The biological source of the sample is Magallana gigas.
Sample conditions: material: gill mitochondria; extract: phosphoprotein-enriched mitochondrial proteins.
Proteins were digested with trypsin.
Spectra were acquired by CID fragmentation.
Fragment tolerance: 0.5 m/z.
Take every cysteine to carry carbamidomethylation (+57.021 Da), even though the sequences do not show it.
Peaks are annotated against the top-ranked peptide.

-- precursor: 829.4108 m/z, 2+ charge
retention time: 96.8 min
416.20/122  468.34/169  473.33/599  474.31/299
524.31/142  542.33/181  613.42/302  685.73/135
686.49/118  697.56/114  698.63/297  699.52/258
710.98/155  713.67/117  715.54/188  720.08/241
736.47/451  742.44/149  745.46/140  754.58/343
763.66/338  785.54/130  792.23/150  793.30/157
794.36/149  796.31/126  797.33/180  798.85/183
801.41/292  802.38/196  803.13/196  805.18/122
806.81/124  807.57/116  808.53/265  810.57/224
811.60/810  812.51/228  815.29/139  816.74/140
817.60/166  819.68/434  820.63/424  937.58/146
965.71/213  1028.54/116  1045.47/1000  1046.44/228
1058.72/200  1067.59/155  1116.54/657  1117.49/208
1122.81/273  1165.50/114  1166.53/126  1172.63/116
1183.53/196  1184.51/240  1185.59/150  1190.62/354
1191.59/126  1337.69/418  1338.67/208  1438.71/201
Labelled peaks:
  468.34 y4+
  1045.47 y9+
  1116.54 y10+ +A
  542.33 b5+
  613.42 b6+ +A
  1190.62 b11+
  1337.69 b12+ +F
  1438.71 b13+ +T
  763.66 b14++ +S
  801.41 y7-H2O+
  524.31 b5-H2O+
  1172.63 b11-H2O+
  1046.44 y9+ M+1
  1117.49 y10+ M+1
  1191.59 b11+ M+1
  1338.67 b12+ M+1
Possible sequences:
1) ELEAVAPEHTIFTSN (confidence 99%)
Calculated mass: 1656.7995 Da; Error: +4.5 ppm; Matched intensity: 32%; Backbone bonds with an ion: 6 of 14; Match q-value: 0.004; Precursor neutral mass: 1656.807 Da; Order not shown by the fragments: E1-V5, P7-I11